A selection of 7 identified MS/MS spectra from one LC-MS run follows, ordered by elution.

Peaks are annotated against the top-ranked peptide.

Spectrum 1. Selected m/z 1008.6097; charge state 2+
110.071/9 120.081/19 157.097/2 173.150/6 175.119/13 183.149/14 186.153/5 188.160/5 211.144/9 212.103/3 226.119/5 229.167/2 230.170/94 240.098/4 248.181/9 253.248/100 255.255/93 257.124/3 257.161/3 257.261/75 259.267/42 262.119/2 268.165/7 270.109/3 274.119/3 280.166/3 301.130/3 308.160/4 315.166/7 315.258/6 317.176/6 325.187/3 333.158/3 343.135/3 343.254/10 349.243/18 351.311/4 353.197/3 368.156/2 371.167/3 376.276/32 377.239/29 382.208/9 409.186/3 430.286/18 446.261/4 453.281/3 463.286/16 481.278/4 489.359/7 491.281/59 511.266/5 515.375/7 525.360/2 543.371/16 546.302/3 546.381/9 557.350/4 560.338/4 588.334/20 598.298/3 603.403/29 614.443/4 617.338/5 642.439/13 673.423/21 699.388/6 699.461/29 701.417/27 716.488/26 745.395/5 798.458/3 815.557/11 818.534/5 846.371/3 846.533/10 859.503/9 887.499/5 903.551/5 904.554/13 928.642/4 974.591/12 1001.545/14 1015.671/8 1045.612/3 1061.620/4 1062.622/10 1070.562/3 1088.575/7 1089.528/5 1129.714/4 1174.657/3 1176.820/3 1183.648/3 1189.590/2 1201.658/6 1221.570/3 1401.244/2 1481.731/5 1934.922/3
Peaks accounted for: 376.276 = y(1)+ +K[+229.1629] | 489.359 = y(2)+ +I | 546.381 = y(3)+ +G | 603.403 = y(4)+ +G | 716.488 = y(5)+ +L | 815.557 = y(6)+ +V | 928.642 = y(7)+ +L | 1015.671 = y(8)+ +S | 1129.714 = y(9)+ +N | 377.239 = b(1)+ +[+229.1629]-F | 491.281 = b(2)+ +N | 588.334 = b(3)+ +P | 701.417 = b(4)+ +L | 887.499 = b(5)+ +W | 1001.545 = b(6)+ +N | 1088.575 = b(7)+ +S | 1201.658 = b(8)+ +L | 699.461 = y(5)-NH3+ | 1070.562 = b(7)-H2O+ | 1183.648 = b(8)-H2O+ | 349.243 = a(1)+ | 463.286 = a(2)+ | 560.338 = a(3)+ | 673.423 = a(4)+ | 859.503 = a(5)+ | 315.166 = NSL internal | 325.187 = NPL internal | 511.266 = NPLW internal | 598.298 = PLWNS internal | 120.081 = immonium F | 230.170 = tag ion
Top hit: [+229.1629]-FNPLWNSLVLGGIK[+229.1629]
Probability correct: 99%
Mods: a TMT 6/10/11-plex tag on the N-terminus and a TMT 6/10/11-plex tag on K14 | Calculated monoisotopic mass: 2015.1974 Da | Measured neutral mass: 2015.205 Da
Likely co-fragmented peptide: [+229.1629]-LSLVGFGASPLGNVFGSVSEQQANASVR [z=3] - 175.119 = y(1)+ | 430.286 = b(2)+ | 543.371 = b(3)+ | 546.302 = y(5)+ | 617.338 = y(6)+ | 642.439 = b(4)+ | 745.395 = y(7)+ | 846.533 = b(6)+ | 903.551 = b(7)+ | 974.591 = b(8)+ | 1061.620 = b(9)+ | 1089.528 = y(10)+

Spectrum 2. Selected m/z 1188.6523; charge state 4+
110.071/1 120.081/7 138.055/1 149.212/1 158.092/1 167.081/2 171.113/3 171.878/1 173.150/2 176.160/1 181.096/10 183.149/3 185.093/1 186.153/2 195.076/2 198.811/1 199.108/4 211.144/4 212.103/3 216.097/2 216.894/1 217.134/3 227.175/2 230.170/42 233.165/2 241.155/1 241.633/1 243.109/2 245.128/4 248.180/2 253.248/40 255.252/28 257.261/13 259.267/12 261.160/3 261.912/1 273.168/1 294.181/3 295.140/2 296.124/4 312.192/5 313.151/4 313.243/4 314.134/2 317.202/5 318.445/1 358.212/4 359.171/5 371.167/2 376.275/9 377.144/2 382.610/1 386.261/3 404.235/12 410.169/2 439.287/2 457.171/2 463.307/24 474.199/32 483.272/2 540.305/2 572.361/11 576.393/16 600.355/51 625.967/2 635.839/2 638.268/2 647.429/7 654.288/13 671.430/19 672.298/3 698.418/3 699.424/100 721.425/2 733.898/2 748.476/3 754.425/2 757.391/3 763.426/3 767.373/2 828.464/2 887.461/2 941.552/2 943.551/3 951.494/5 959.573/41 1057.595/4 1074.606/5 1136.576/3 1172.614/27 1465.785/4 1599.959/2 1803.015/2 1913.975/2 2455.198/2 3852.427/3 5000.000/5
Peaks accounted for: 376.275 = y(1)+ +K[+229.1629] | 463.307 = y(2)+ +S | 576.393 = y(3)+ +L | 647.429 = y(4)+ +A | 748.476 = y(5)+ +T | 959.573 = y(7)+ +PN | 1074.606 = y(8)+ +D | 317.202 = b(1)+ +[+229.1629]-S | 404.235 = b(2)+ +S | 600.355 = b(4)+ +PV | 699.424 = b(5)+ +V | 943.551 = b(7)+ +PF | 1057.595 = b(8)+ +N | 1172.614 = b(9)+ +D | 483.272 = b(3)-H2O+ | 1465.785 = b(12)-H2O+ | 572.361 = a(4)+ | 671.430 = a(5)+ | 167.081 = SP-H2O internal | 171.113 = LG internal | 181.096 = PT-H2O internal | 183.149 = PI-CO internal | 185.093 = SP internal | 199.108 = PT internal | 211.144 = PI internal | 212.103 = PN internal | 216.097 = NT internal | 217.134 = PF-CO internal | 227.175 = LL internal | 233.165 = LF-CO internal | 243.109 = NQ internal | 245.128 = PF internal | 261.160 = LF internal | 294.181 = PTL-H2O internal | 295.140 = PNT-H2O internal | 296.124 = DPT-H2O internal | 312.192 = PTL internal | 313.151 = PNT internal | 314.134 = DPT internal | 358.212 = PIF internal | 359.171 = PFN internal | 377.144 = FND internal | 474.199 = PFND internal | 672.298 = PFNDPT internal | 763.426 = NQYK[+229.1629] internal | 120.081 = immonium F | 230.170 = tag ion
Top hit: [+229.1629]-SSPVVPFNDPTLLFANAGMNQYK[+229.1629]PIFLGTVDPNTALSK[+229.1629]
Probability correct: 90%
Mods: a TMT 6/10/11-plex tag on the N-terminus, a TMT 6/10/11-plex tag on K23 and a TMT 6/10/11-plex tag on K38 | Calculated monoisotopic mass: 4750.5653 Da | Source protein: Alanine--tRNA ligase (KIW84_074006, A0A9D4VSK7) | Location: 78-115 | Measured neutral mass: 4750.580 Da

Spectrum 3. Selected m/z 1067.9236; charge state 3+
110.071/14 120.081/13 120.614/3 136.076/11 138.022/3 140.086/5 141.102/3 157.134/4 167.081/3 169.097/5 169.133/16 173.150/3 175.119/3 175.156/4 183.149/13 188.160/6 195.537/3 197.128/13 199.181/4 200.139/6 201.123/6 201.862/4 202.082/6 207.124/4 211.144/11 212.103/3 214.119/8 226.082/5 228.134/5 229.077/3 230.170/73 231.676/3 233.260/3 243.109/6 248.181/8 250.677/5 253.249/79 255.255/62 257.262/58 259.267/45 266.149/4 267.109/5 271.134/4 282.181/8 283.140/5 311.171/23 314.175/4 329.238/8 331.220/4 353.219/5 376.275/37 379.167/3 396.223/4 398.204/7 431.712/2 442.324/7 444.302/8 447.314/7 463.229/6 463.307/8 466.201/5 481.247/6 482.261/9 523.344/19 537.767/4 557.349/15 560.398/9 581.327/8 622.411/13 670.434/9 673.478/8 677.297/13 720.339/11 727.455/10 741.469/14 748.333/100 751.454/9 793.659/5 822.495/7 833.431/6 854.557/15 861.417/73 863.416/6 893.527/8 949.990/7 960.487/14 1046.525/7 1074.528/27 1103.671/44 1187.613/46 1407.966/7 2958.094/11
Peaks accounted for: 376.275 = y(1)+ +K[+229.1629] | 523.344 = y(2)+ +F | 622.411 = y(3)+ +V | 751.454 = y(4)+ +E | 822.495 = y(5)+ +A | 893.527 = y(6)+ +A | 1103.671 = y(8)+ +PI | 466.201 = b(2)+ +[+229.1629]-SC[+45.9877] | 677.297 = b(4)+ +PN | 748.333 = b(5)+ +A | 861.417 = b(6)+ +I | 960.487 = b(7)+ +V | 1074.528 = b(8)+ +N | 1187.613 = b(9)+ +L | 720.339 = a(5)+ | 282.181 = PIA internal | 283.140 = PNA internal | 311.171 = NPV internal | 353.219 = PIAA internal | 396.223 = PNAI internal | 398.204 = SNPV internal | 482.261 = PIAAE internal | 581.327 = PIAAEV internal | 120.081 = immonium F | 230.170 = tag ion
Top hit: [+229.1629]-SC[+45.9877]PNAIVNLISNPVNSTVPIAAEVFK[+229.1629]
Probability correct: 90%
Measured neutral mass: 3200.749 Da

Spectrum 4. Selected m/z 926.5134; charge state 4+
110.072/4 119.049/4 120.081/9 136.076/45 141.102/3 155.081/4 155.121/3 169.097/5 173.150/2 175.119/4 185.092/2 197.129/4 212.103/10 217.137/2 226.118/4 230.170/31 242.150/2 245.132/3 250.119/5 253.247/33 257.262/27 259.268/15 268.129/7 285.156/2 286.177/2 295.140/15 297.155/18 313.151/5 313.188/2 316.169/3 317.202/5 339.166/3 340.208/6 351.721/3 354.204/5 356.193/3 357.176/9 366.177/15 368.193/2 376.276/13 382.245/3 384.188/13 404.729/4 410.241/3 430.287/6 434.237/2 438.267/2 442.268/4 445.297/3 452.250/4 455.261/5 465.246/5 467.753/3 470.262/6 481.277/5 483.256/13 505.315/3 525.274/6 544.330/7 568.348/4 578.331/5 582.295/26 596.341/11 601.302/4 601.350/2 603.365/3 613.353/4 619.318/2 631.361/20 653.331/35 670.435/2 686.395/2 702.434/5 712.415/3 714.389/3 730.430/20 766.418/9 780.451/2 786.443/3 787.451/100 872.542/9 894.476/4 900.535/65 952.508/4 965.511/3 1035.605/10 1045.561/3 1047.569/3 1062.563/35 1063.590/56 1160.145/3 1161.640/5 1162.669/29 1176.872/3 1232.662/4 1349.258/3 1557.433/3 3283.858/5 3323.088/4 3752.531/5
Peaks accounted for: 376.276 = y(1)+ +K[+229.1629] | 525.274 = y(2)+ +C[+45.9877] | 582.295 = y(3)+ +G | 653.331 = y(4)+ +A | 766.418 = y(5)+ +I | 894.476 = y(6)+ +Q | 965.511 = y(7)+ +A | 483.256 = y(7)++ | 1062.563 = y(8)+ +P | 1161.640 = y(9)+ +V | 1232.662 = y(10)+ +A | 317.202 = b(1)+ +[+229.1629]-S | 430.287 = b(2)+ +I | 544.330 = b(3)+ +N | 631.361 = b(4)+ +S | 730.430 = b(5)+ +V | 787.451 = b(6)+ +G | 900.535 = b(7)+ +L | 1063.590 = b(8)+ +Y | 1162.669 = b(9)+ +V | 613.353 = b(4)-H2O+ | 712.415 = b(5)-H2O+ | 603.365 = a(4)+ | 702.434 = a(5)+ | 872.542 = a(7)+ | 1035.605 = a(8)+ | 141.102 = PA-CO internal | 155.081 = PG internal | 169.097 = PA internal | 185.092 = PS internal | 197.129 = VP internal | 212.103 = PGG internal | 217.137 = LM-CO internal | 242.150 = QI internal | 245.132 = LM internal | 286.177 = TAL internal | 297.155 = PAQ internal | 313.151 = PGGT internal | 313.188 = AQI internal | 316.169 = ALM internal | 357.176 = PSTA internal | 384.188 = PGGTA internal | 410.241 = PAQI internal | 470.262 = PSTAL internal | 481.277 = PAQIA internal | 601.302 = PSTALM internal | 136.076 = immonium Y | 230.170 = tag ion
Top hit: [+229.1629]-SINSVGLYVPGGTAVLPSTALMLAVPAQIAGC[+45.9877]K[+229.1629]
Probability correct: 90%
Source protein: Histidinol dehydrogenase, chloroplastic (KIW84_014580, A0A9D5BNL5) | Location: 163-195 | Measured neutral mass: 3702.024 Da

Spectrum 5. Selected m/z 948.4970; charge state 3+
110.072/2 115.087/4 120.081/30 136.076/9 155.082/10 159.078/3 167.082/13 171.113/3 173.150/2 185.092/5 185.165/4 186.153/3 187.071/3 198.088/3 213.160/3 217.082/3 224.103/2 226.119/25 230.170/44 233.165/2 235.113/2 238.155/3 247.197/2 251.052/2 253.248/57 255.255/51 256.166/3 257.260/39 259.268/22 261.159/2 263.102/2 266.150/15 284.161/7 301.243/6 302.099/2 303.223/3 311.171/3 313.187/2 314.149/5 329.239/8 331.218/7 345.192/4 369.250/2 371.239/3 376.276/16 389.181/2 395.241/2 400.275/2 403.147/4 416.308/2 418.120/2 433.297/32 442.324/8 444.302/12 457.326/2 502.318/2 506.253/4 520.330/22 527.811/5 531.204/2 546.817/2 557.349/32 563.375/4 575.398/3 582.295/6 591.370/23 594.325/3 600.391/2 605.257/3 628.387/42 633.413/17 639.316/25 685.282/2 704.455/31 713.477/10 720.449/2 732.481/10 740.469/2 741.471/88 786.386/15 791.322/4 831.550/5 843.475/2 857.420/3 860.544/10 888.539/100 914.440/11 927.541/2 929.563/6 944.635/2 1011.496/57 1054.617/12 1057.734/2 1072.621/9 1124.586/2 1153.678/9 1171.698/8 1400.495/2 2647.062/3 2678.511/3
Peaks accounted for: 376.276 = y(1)+ +K[+229.1629] | 433.297 = y(2)+ +G | 582.295 = y(3)+ +C[+45.9877] | 639.316 = y(4)+ +G | 786.386 = y(5)+ +F | 857.420 = y(6)+ +A | 914.440 = y(7)+ +G | 1011.496 = y(8)+ +P | 506.253 = y(8)++ | 1124.586 = y(9)+ +I | 329.239 = b(1)+ +[+229.1629]-V | 442.324 = b(2)+ +L | 557.349 = b(3)+ +D | 628.387 = b(4)+ +A | 741.471 = b(5)+ +L | 888.539 = b(6)+ +F | 1072.621 = b(8)+ +PS | 1171.698 = b(9)+ +V | 1054.617 = b(8)-H2O+ | 1153.678 = b(9)-H2O+ | 301.243 = a(1)+ | 600.391 = a(4)+ | 713.477 = a(5)+ | 860.544 = a(6)+ | 155.082 = PG internal | 159.078 = GT internal | 167.082 = PS-H2O internal | 171.113 = LG internal | 185.092 = PS internal | 185.165 = VL-CO internal | 187.071 = DA internal | 213.160 = VL internal | 226.119 = PGA internal | 233.165 = LF-CO internal | 251.052 = TC[+45.9877] internal | 261.159 = LF internal | 266.150 = PSV-H2O internal | 284.161 = PSV internal | 120.081 = immonium F | 230.170 = tag ion
Top hit: [+229.1629]-VLDALFPSVLGGTC[+45.9877]AIPGAFGC[+45.9877]GK[+229.1629]
Probability correct: 90%
Source protein: V-type proton ATPase catalytic subunit A (KIW84_076861, A0A9D4VYX9) | Location: 235-258 | Measured neutral mass: 2842.469 Da

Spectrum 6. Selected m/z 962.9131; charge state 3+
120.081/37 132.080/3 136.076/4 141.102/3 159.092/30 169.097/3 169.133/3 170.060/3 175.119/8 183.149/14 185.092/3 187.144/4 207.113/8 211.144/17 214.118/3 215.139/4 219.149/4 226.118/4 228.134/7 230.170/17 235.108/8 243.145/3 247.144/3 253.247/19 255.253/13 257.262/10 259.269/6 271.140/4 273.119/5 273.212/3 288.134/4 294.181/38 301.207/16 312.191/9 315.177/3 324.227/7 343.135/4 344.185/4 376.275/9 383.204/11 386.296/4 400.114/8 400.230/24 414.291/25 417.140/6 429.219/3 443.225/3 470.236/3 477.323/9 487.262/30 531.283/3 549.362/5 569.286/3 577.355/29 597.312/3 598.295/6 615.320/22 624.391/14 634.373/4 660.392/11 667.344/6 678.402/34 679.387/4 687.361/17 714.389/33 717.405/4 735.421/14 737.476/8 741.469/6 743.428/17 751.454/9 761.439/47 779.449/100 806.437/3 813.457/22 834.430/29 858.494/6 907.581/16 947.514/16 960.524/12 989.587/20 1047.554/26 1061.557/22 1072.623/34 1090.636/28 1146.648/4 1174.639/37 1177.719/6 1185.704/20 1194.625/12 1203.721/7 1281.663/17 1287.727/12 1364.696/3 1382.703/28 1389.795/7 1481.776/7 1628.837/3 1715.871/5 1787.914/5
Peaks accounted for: 376.275 = y(1)+ +K[+229.1629] | 477.323 = y(2)+ +T | 624.391 = y(3)+ +F | 737.476 = y(4)+ +I | 907.581 = y(6)+ +GL | 1177.719 = y(9)+ +GNV | 687.361 = b(5)+ | 834.430 = b(6)+ +F | 947.514 = b(7)+ +I | 1061.557 = b(8)+ +N | 1174.639 = b(9)+ +L | 1287.727 = b(10)+ +I | 806.437 = a(6)+ | 1146.648 = a(9)+ | 120.081 = immonium F | 230.170 = tag ion
Top hit: [+229.1629]-TGNNAFINLIPLLVGNVGLIFTK[+229.1629]
Probability correct: 99%
Mods: a TMT 6/10/11-plex tag on the N-terminus and a TMT 6/10/11-plex tag on K23 | Calculated monoisotopic mass: 2885.7148 Da | Measured neutral mass: 2885.717 Da
Likely co-fragmented peptide: [+229.1629]-ALYTTPLTLWDDATGNVASFVTSFSFVVQSPAGR [z=4] - 175.119 = y(1)+ | 400.230 = y(4)+ | 414.291 = b(2)+ | 487.262 = y(5)+ | 577.355 = b(3)+ | 615.320 = y(6)+ | 678.402 = b(4)+ | 714.389 = y(7)+ | 779.449 = b(5)+ | 813.457 = y(8)+ | 960.524 = y(9)+ | 989.587 = b(7)+ | 1047.554 = y(10)+ | 1090.636 = b(8)+ | 1194.625 = y(11)+ | 1203.721 = b(9)+ | 1281.663 = y(12)+ | 1382.703 = y(13)+ | 1389.795 = b(10)+ | 1481.776 = y(14)+ | 1628.837 = y(15)+ | 1715.871 = y(16)+

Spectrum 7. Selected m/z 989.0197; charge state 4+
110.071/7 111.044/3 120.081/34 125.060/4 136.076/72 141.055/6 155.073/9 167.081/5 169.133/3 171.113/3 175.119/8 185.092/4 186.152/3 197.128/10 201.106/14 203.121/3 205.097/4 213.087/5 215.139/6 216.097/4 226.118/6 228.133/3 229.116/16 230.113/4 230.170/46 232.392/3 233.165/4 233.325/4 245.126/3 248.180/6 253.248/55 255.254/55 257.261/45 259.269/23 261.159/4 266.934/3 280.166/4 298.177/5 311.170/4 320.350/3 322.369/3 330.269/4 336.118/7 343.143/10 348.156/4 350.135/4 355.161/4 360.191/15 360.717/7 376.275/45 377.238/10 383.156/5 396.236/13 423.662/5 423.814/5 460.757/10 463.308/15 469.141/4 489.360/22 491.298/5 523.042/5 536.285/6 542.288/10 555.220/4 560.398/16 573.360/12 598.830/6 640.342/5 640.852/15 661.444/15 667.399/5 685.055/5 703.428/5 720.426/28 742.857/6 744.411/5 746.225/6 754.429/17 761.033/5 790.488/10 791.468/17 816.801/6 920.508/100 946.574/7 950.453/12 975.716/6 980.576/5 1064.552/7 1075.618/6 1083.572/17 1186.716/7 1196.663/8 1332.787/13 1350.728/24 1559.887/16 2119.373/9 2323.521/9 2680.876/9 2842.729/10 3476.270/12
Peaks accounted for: 376.275 = y(1)+ +K[+229.1629] | 489.360 = y(2)+ +L | 560.398 = y(3)+ +A | 661.444 = y(4)+ +T | 790.488 = y(5)+ +E | 946.574 = y(7)+ +GV | 1075.618 = y(8)+ +E | 377.238 = b(1)+ +[+229.1629]-F | 573.360 = b(3)+ +PV | 720.426 = b(4)+ +F | 791.468 = b(5)+ +A | 920.508 = b(6)+ +E | 1083.572 = b(7)+ +Y | 1196.663 = b(8)+ +L | 1350.728 = b(10)-H2O+ | 230.113 = TGA internal | 336.118 = GYD internal | 343.143 = PMN internal | 348.156 = FAE internal | 120.081 = immonium F | 136.076 = immonium Y | 230.170 = tag ion
Top hit: [+229.1629]-FPVFAEYLTALFGYDMVLPMNTGAEGVETALK[+229.1629]
Probability correct: 90%
Mods: a TMT 6/10/11-plex tag on the N-terminus and a TMT 6/10/11-plex tag on K32 | Calculated monoisotopic mass: 3952.0448 Da | Measured neutral mass: 3952.050 Da

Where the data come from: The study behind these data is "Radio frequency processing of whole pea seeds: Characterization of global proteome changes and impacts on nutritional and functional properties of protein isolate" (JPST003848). The analysed material came from Lathyrus oleraceus subsp. oleraceus. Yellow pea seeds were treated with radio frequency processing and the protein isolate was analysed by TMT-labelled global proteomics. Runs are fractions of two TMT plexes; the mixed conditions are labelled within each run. Recorded for this sample: material: seed protein isolate. Proteolytic enzyme: trypsin. Recorded on Q Exactive.